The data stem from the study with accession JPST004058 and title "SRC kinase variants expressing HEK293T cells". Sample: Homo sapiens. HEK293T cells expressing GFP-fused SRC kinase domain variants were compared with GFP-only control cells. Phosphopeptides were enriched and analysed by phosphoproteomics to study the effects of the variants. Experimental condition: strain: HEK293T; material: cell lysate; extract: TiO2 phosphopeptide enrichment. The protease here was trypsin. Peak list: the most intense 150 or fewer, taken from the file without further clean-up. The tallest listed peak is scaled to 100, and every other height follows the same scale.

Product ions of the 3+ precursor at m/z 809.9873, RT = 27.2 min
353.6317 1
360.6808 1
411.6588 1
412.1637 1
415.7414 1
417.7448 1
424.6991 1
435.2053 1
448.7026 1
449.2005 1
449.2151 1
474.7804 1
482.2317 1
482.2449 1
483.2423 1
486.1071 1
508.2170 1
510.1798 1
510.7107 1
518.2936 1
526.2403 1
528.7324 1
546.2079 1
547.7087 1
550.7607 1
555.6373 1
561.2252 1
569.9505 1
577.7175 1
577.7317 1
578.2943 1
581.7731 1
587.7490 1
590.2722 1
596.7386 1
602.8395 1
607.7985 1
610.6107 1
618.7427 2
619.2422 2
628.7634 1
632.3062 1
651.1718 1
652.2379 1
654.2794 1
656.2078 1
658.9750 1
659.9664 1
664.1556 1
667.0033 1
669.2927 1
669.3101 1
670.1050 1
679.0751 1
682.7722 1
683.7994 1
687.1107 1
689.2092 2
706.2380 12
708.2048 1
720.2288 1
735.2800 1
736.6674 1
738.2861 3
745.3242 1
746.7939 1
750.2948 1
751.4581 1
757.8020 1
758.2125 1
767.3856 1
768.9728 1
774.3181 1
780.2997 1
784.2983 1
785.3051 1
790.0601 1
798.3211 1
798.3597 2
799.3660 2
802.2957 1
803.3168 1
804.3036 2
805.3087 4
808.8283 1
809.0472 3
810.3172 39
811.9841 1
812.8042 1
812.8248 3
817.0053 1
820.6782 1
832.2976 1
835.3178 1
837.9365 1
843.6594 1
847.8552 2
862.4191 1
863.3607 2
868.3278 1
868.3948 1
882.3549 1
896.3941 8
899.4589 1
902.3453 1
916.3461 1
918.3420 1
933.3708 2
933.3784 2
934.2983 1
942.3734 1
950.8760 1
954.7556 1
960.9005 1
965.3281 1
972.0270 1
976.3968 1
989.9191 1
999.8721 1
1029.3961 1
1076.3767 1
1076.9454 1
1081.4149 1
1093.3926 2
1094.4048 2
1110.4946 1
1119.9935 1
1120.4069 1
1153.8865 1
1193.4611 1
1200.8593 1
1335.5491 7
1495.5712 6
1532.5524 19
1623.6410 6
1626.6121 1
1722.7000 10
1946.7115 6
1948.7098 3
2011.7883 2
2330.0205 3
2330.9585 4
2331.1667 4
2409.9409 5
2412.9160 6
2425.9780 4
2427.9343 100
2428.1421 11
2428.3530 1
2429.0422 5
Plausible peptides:
  DTHKPGEMPY[Phospho]VC[Carbamidomethyl]QVC[Carbamidomethyl]QY[Phospho]R (90%)
Precursor error: +6.3 ppm
Intensity explained: 52%
Bonds covered: 9 of 17
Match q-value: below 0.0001
Protein: Pogo transposable element with ZNF domain (POGZ, Q7Z3K3)
Interpreted peaks: 546.2079 -> y3, 706.2380 -> y4, 805.3087 -> y5, 933.3708 -> y6, 1093.3926 -> y7, 596.7386 -> y8++, 1532.5524 -> y10, 832.2976 -> y11++, 1946.7115 -> y14, 482.2317 -> b4, 896.3941 -> b8, 448.7026 -> b8++, 618.7427 -> b10++, 1335.5491 -> b11, 1495.5712 -> b12, 1623.6410 -> b13, 1722.7000 -> b14, 689.2092 -> y4-NH3, 916.3461 -> y6-NH3, 1076.3767 -> y7-NH3, 1029.3961 -> y15-NH3++, 803.3168 -> b13-H2O++, 868.3948 -> a8, 804.3036 -> precursor-NH3+++, 2427.9343 -> precursor, 449.2005 -> b8++ 13C, 619.2422 -> b10++ 13C, 1094.4048 -> y7 13C